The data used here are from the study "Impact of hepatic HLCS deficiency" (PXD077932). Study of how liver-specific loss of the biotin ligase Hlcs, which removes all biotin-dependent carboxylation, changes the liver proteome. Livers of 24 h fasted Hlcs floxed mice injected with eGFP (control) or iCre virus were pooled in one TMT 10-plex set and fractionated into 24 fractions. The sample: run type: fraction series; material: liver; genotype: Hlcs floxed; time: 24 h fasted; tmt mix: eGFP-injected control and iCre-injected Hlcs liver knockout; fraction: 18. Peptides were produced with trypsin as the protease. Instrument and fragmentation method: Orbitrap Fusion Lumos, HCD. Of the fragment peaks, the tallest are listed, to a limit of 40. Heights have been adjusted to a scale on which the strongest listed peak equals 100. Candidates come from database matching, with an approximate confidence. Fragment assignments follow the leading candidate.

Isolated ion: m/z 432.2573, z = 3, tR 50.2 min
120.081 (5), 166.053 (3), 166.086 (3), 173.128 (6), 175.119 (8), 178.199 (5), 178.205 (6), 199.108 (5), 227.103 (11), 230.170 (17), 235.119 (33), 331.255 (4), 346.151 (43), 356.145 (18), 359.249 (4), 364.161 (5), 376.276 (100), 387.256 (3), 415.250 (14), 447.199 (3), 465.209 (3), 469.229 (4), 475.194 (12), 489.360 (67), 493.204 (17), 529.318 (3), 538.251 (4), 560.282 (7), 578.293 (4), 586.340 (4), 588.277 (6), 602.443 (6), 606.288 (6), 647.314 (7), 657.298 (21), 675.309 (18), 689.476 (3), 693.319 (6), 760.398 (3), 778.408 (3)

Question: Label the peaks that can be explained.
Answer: 199.108 [internal-PE-CO]; 227.103 [internal-PE]; 230.170 [cleaved tag]; 235.119 [b2]; 346.151 [b3-H2O]; 356.145 [internal-PEE]; 359.249 [y1-NH3]; 364.161 [b3]; 376.276 [y1]; 465.209 [a4]; 469.229 [internal-PEEL]; 475.194 [b4-H2O]; 489.360 [y2]; 493.204 [b4]; 578.293 [a5]; 588.277 [b5-H2O]; 602.443 [y3]; 606.288 [b5]; 675.309 [b6-H2O]; 689.476 [y4]; 693.319 [b6]

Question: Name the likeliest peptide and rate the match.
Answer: HPEELSLLK[TMT6plex]
Confidence: very high

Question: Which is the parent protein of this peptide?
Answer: Fermitin family homolog 2 (Fermt2, Q8CIB5), residues 134 to 142.

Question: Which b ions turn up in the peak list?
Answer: b2, b3, b4, b5 and b6.